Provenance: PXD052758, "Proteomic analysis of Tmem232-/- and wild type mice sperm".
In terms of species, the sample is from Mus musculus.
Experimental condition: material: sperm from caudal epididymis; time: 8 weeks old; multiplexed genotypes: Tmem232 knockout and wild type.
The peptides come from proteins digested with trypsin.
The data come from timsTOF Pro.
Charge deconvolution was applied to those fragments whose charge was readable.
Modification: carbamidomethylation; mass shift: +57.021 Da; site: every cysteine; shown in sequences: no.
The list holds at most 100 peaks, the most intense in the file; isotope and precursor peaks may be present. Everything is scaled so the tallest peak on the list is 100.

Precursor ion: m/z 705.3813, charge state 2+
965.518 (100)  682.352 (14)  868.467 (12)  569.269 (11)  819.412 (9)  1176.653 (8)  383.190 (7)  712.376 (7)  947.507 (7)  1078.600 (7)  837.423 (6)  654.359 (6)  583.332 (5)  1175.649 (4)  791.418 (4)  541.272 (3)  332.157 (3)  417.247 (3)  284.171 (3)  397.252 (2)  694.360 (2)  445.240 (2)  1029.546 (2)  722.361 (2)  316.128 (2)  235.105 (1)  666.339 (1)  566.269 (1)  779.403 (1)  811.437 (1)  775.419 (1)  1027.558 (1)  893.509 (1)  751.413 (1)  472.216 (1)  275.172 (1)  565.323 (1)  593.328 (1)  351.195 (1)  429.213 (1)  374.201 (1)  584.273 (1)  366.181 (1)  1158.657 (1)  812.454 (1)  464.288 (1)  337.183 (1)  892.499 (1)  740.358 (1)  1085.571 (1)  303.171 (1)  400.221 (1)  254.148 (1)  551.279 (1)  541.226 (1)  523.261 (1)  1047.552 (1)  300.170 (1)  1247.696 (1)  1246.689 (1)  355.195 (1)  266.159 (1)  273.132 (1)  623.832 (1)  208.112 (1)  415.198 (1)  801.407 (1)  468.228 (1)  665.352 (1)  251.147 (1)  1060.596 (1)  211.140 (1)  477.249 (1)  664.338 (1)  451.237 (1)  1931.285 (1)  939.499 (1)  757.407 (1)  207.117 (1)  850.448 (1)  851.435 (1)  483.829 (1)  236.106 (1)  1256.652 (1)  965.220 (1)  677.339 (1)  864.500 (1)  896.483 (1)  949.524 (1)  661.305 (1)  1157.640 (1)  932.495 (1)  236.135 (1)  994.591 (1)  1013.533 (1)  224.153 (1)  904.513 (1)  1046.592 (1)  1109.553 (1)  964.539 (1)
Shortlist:
#1 YAPLPGVEWIHK | 99%
Formula: C69H100N16O16
Calculated mass: 1408.7503 Da
Error: -1.6 ppm
Share of listed intensity explained: 75%
Cleavages seen: 10 of 11
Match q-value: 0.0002
From protein: Cylicin-1 (Cylc1, A0A1B0GR13)
Residues: 629-640
Precursor neutral mass: 1408.748 Da
Order taken from the database: H11-K12
Peak identities: 235.105 b2, 236.106 b2 isotope, 251.147 internal IH, 254.148 internal PGV, 266.159 y2-H2O, 284.171 y2, 300.170 internal WI, 316.128 internal EW, 332.157 b3, 383.190 internal PGVE, 397.252 y3, 415.198 internal VEW, 417.247 a4, 429.213 internal EWI, 445.240 b4, 472.216 internal GVEW, 565.323 y4-H2O, 566.269 internal EWIH, 569.269 internal PGVEW, 583.332 y4, 593.328 internal PLPGVE, 682.352 internal PGVEWI, 694.360 y5-H2O, 712.376 y5, 811.437 y6, 850.448 y7-H2O, 851.435 y7-NH3, 868.467 y7, 947.507 y8-H2O, 965.518 y8, 1060.596 y9-H2O, 1078.600 y9, 1157.640 y10-H2O, 1175.649 y10, 1246.689 y11, 1247.696 y11 isotope